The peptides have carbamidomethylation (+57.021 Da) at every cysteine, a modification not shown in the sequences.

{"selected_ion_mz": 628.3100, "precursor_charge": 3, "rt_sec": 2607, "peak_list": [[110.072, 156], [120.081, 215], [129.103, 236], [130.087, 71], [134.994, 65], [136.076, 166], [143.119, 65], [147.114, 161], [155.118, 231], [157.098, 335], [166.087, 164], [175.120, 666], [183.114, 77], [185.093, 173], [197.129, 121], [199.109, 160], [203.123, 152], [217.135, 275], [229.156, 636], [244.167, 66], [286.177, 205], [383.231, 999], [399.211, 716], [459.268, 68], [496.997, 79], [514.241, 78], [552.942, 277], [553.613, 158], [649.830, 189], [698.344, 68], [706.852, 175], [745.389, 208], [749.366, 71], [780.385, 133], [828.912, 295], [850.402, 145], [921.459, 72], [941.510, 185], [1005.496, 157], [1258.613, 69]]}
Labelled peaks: 110.072 is immonium H, 120.081 is immonium F, 175.120 is y1, 199.109 is a2, 399.211 is y3, 514.241 is y4, 552.942 is y14^3, 649.830 is y11^2, 698.344 is y12-NH3^2, 706.852 is y12^2, 780.385 is y13^2, 828.912 is y14^2, 1005.496 is y9
Top candidate: [Acetyl]-PSPFNHRPGSHLDSHR (99%)
Mass error: +5.2 ppm
Backbone bonds with an ion: 8 of 15
From protein: Drebrin (DBN1, Q16643)
Protein positions: 311-326
Stretches of unproven order: P1-S2, H6-R7, P8-L12, S14-H15

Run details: In terms of species, the sample is from Homo sapiens. Fragmentation by HCD.